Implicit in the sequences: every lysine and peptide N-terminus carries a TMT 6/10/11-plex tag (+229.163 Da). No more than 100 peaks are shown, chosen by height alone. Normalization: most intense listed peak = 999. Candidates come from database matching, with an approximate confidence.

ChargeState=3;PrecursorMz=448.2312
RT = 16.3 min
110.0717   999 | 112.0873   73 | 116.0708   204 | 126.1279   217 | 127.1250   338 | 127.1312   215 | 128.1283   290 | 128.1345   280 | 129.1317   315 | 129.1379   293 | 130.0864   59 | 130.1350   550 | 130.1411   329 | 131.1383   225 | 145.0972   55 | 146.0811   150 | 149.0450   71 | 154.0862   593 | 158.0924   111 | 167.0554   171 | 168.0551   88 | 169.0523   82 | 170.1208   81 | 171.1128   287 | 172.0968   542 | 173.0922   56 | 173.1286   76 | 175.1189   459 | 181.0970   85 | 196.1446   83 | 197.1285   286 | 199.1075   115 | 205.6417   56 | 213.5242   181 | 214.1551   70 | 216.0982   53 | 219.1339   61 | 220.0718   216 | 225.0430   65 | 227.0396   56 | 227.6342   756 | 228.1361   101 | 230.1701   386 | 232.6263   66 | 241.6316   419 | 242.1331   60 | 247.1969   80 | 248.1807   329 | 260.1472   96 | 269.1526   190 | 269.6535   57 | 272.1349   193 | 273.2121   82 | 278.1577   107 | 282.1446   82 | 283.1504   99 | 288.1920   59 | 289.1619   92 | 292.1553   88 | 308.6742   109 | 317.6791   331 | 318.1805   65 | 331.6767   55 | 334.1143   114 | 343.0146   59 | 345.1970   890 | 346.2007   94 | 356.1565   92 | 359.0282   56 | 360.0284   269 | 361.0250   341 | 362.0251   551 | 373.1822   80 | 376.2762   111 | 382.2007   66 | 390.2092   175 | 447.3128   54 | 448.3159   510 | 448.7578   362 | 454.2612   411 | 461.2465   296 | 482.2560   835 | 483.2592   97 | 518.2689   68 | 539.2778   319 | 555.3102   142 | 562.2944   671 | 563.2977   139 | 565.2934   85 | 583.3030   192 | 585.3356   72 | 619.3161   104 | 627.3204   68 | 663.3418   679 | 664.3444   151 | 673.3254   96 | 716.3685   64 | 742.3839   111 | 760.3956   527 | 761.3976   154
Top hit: DHTPTTATNR
Confidence in the match: 99%
Mods: only the fixed ones
Formula: C52[13C]4H92N17[15N]O20
Share of listed intensity explained: 58%
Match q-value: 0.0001
Species: Equus caballus
Stretches of unproven order: none
Identified fragments: 175.1189 y1 +R | 289.1619 y2 +N | 390.2092 y3 +T | 461.2465 y4 +A | 562.2944 y5 +T | 663.3418 y6 +T | 760.3956 y7 +P | 345.1970 b1 +D | 482.2560 b2 +H | 241.6316 b2++ | 583.3030 b3 +T | 292.1553 b3++ | 158.0924 y1-NH3 | 272.1349 y2-NH3 | 373.1822 y3-NH3 | 742.3839 y7-H2O | 232.6263 b2-H2O++ | 565.2934 b3-H2O | 283.1504 b3-H2O++ | 331.6767 b4-H2O++ | 382.2007 b5-H2O++ | 454.2612 a2 | 555.3102 a3 | 145.0972 int. TA-CO | 171.1128 int. TP-CO | 173.0922 int. TA | 181.0970 int. TP-H2O | 199.1075 int. TP | 216.0982 int. TN | 110.0717 imm. H | 112.0873 imm. R-NH3 | 230.1701 intact tag | 126.1279 tag reporter | 127.1250 tag reporter | 127.1312 tag reporter | 128.1283 tag reporter | 128.1345 tag reporter | 129.1317 tag reporter | 129.1379 tag reporter | 130.1350 tag reporter | 130.1411 tag reporter | 131.1383 tag reporter | 242.1331 b2++ M+1 | 346.2007 b1 M+1 | 483.2592 b2 M+1 | 563.2977 y5 M+1 | 664.3444 y6 M+1 | 761.3976 y7 M+1

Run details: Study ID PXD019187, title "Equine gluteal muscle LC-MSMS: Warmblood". Organism(s): Equus caballus. Conditions of this sample: strain: Warmblood; material: gluteus medius muscle; mixed groups: myofibrillar myopathy and control horses in one TMT10 set; extract: RIPA buffer protein extract, tryptic peptides. The protease used was trypsin. Recorded on Q Exactive HF.